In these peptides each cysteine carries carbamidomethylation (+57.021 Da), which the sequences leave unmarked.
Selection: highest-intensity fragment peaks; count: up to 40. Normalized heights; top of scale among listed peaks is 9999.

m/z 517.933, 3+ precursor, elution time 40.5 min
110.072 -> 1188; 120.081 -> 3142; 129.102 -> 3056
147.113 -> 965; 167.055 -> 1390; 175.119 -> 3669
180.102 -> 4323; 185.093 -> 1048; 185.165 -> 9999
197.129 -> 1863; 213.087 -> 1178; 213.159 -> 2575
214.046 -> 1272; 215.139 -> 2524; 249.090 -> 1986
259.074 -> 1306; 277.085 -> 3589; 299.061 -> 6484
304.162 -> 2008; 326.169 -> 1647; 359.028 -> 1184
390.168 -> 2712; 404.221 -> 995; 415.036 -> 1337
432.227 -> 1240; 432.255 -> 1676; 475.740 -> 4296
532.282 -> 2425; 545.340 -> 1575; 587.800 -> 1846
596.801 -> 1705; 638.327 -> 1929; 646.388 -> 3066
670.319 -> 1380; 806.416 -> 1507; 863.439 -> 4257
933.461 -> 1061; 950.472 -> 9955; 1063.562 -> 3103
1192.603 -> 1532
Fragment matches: 175.119 -> y1+, 304.162 -> y2+, 432.255 -> y3+, 545.340 -> y4+, 646.388 -> y5+, 806.416 -> y6+, 863.439 -> y7+, 432.227 -> y7++, 950.472 -> y8+, 475.740 -> y8++, 1063.562 -> y9+, 532.282 -> y9++, 1192.603 -> y10+, 596.801 -> y10++, 670.319 -> y11++, 213.159 -> b2+, 587.800 -> y10-H2O++, 185.165 -> a2+, 197.129 -> internal TL-H2O, 215.139 -> internal TL, 249.090 -> internal M(ox)E-CO, 259.074 -> internal M(ox)E-H2O, 277.085 -> internal M(ox)E, 390.168 -> internal LM(ox)E
Likeliest peptide: VLM(ox)ELSGCTLKER
Match probability: 0.99
Modified residues: oxidation on M3; Formula: C64H114N18O22S2; Calculated mass: 1550.7797 Da; Intensity explained: 69%; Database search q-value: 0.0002; Taxon: Dreissena polymorpha; Order taken from the database: V1-L2

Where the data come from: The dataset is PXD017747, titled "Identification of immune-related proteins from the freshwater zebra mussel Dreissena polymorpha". Sample species: Dreissena polymorpha. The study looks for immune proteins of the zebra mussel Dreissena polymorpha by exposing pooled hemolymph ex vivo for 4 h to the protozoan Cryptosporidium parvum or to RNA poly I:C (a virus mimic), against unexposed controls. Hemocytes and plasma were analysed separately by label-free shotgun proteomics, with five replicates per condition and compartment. enzyme=trypsin. The instrument in this experiment was Q Exactive HF.